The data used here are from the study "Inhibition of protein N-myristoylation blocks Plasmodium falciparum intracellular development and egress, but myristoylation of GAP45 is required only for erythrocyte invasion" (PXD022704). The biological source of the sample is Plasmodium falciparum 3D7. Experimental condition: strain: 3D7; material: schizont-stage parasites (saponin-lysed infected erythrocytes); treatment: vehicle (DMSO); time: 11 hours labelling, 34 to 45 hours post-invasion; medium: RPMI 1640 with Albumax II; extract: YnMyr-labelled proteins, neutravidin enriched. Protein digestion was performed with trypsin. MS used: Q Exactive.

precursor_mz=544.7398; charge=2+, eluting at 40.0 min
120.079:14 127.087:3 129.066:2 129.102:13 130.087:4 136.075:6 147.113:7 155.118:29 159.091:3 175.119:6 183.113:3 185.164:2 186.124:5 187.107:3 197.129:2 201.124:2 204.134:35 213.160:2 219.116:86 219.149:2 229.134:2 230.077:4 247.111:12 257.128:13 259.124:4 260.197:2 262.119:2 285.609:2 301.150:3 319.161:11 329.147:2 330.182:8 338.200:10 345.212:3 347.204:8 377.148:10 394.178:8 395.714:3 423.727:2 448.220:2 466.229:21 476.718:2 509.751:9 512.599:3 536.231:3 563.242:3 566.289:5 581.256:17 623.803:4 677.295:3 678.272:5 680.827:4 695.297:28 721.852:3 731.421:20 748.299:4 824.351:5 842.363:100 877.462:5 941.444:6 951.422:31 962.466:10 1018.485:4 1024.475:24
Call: M[+15.9949]VFNDFDGK
P(correct): 99%
Calculated monoisotopic mass: 1087.4644 Da | Share of listed intensity explained: 64% | Organism: Plasmodium falciparum | Order not shown by the fragments: none
Peak labels:
120.079 14 Imm-F
127.087 3 none
129.066 2 none
129.102 13 y1-H2O
130.087 4 y1-NH3
136.075 6 none
147.113 7 y1
155.118 29 none
159.091 3 none
175.119 6 none
183.113 3 b2-CH4SO
185.164 2 none
186.124 5 y2-H2O
187.107 3 y2-NH3
197.129 2 none
201.124 2 none
204.134 35 y2
213.160 2 none
219.116 86 a2
219.149 2 none
229.134 2 none
230.077 4 internal-ND
247.111 12 b2
257.128 13 none
259.124 4 none
260.197 2 none
262.119 2 internal-FN
285.609 2 none
301.150 3 y3-H2O
319.161 11 y3
329.147 2 none
330.182 8 b3-CH4SO
338.200 10 none
345.212 3 none
347.204 8 none
377.148 10 internal-FND
394.178 8 b3
395.714 3 none
423.727 2 none
448.220 2 y4-H2O
466.229 21 y4
476.718 2 none
509.751 9 none
512.599 3 none
536.231 3 precursor-NH3^2+
563.242 3 y5-H2O
566.289 5 none
581.256 17 y5
623.803 4 none
677.295 3 y6-H2O
678.272 5 y6-NH3
680.827 4 none
695.297 28 y6
721.852 3 none
731.421 20 none
748.299 4 none
824.351 5 y7-H2O
842.363 100 y7
877.462 5 none
941.444 6 y8
951.422 31 none
962.466 10 none
1018.485 4 none
1024.475 24 none